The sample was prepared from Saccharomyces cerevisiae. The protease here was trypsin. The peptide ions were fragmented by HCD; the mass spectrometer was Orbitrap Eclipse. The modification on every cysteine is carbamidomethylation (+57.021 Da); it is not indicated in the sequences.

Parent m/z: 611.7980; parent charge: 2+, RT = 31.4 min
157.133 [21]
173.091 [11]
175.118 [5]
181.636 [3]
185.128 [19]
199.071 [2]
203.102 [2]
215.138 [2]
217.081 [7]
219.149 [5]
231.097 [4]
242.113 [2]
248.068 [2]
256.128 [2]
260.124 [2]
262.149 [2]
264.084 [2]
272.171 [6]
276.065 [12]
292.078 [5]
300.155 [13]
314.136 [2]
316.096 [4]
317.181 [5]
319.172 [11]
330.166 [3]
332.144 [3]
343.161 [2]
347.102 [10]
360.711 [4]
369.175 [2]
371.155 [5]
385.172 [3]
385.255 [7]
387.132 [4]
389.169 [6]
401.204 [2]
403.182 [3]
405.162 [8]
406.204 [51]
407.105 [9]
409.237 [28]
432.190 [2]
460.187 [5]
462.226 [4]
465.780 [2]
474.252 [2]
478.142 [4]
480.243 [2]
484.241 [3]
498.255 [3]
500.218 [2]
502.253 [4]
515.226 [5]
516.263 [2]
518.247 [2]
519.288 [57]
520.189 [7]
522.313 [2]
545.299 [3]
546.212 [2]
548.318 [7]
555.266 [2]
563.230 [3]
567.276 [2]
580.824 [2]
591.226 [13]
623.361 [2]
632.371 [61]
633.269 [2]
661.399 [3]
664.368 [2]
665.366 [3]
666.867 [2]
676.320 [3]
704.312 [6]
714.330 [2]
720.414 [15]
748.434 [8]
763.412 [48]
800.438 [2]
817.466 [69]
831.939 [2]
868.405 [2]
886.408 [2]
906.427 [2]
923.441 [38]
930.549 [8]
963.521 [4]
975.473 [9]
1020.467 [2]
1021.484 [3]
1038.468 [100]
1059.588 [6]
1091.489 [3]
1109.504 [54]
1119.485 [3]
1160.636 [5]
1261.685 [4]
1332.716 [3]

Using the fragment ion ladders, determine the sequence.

For precursor m/z 611.7980 and charge 2+: neutral mass 1221.581 Da.

In the y series, reading runs from the C-terminus and begins at water plus a proton (19.018):
y1 175.118: +156.100 = R
y2 262.149: +87.031 = S
y3 319.172: +57.023 = G
y4 406.204: +87.032 = S
y5 519.288: +113.084 = L/I
y6 632.371: +113.083 = L/I
y7 763.412: +131.041 = M
y8 923.441: +160.029 = C(+57.02)
y9 1038.468: +115.027 = D
y10 1109.504: +71.036 = A
Remaining mass between the last y ion and MH+: 113.08 = L/I

From a start of one proton (1.007), the b ions read from the N-terminal end:
b2 185.128: +184.121 = a gap consistent with A + L/I
b3 300.155: +115.027 = D
b4 460.187: +160.032 = C(+57.02)
b5 591.226: +131.039 = M
b6 704.312: +113.086 = L/I

IADCMLISGSR is the matched peptide, and its calculated mass is 1221.585 Da. Telling L from I takes more than these masses.

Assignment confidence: very high
Ion assignments: 157.13: a2 | 175.12: y1 | 185.13: b2 | 248.07: internal-DC-CO | 262.15: y2 | 264.08: internal-CM-CO | 276.07: internal-DC | 292.08: internal-CM | 300.16: b3 | 319.17: y3 | 347.10: internal-ADC | 405.16: internal-CML | 406.20: y4 | 407.11: internal-DCM | 432.19: a4 | 460.19: b4 | 462.23: y8^2 | 478.14: internal-ADCM | 518.25: internal-CMLI | 519.29: y5 | 520.19: internal-DCML | 563.23: a5 | 591.23: b5 | 632.37: y6 | 704.31: b6 | 763.41: y7 | 886.41: b8-H2O | 923.44: y8 | 1020.47: y9-H2O | 1038.47: y9 | 1091.49: y10-H2O | 1109.50: y10